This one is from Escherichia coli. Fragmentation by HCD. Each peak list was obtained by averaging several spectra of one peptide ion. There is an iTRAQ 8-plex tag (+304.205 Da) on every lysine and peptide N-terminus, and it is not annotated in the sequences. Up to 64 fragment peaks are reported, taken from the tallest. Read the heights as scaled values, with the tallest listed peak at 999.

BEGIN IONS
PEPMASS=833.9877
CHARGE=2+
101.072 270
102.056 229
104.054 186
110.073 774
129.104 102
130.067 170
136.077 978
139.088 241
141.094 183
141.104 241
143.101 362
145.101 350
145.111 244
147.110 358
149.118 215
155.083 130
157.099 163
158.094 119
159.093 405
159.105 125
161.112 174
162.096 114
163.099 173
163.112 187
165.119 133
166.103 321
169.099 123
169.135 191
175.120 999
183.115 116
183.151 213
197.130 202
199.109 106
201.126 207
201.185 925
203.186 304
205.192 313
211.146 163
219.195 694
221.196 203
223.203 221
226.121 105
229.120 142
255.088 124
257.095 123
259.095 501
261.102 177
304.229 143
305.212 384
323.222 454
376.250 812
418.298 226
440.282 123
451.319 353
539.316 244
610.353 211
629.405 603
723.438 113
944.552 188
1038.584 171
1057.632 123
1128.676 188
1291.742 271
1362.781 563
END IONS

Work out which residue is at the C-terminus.
Arginine (R)

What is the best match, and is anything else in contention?
AYALSIDLLVER (99%)

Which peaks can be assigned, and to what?
ion	m/z
immonium E	102.056
immonium Y	136.077
y1-NH3	158.094
y1	175.120
tag ion	305.212
b1	376.250
b2	539.316
b3	610.353
y5	629.405
b4	723.438
y8	944.552
b7	1038.584
y9	1057.632
y10	1128.676
y11	1291.742

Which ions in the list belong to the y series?
y1, y5, y8, y9, y10 and y11.

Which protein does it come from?
Adenine phosphoribosyltransferase (apt, P69503), residues 40 to 51.

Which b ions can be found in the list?
b1, b2, b3, b4 and b7.